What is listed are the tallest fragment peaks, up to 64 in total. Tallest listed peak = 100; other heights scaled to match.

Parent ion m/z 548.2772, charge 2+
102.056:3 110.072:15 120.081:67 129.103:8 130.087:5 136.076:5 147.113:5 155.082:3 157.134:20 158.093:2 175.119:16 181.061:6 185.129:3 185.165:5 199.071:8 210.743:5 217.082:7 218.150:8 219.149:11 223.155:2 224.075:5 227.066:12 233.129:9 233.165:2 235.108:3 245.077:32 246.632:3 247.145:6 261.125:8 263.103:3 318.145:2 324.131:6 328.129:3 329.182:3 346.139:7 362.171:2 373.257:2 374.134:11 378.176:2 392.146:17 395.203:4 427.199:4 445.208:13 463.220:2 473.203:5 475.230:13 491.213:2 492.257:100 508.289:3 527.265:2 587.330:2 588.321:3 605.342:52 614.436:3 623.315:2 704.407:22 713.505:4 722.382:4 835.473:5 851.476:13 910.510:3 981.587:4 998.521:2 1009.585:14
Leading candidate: EDFVLPGYR (prob. 0.99)
Molecular formula: C51H74N12O15
Calculated monoisotopic mass: 1094.5397 Da
Bond coverage: 6 of 8
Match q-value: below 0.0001
Protein: Pyruvate dehydrogenase E1 component subunit alpha (pdhA, P21881)
Position in protein: 98-106
Organism: Bacillus subtilis
Explained peaks:
102.056	a1
120.081	immonium F
136.076	immonium Y
155.082	internal-PG
158.093	y1-NH3
175.119	y1
217.082	a2
219.149	internal-FV-CO
227.066	b2-H2O
235.108	internal-DF-CO
245.077	b2
246.632	y4++
247.145	internal-FV
263.103	internal-DF
318.145	internal-PGY
362.171	internal-DFV
374.134	b3-H2O
378.176	y3-NH3
392.146	b3
395.203	y3
463.220	a4
473.203	b4-H2O
475.230	y4-NH3
491.213	b4
492.257	y4
588.321	y5-NH3
605.342	y5
704.407	y6
851.476	y7

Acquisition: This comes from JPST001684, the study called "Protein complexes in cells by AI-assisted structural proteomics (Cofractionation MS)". Organism of origin: Bacillus subtilis subsp. subtilis str. 168. Conditions of this sample: strain: 168. Proteolysis was carried out with trypsin. These spectra were measured on Q Exactive.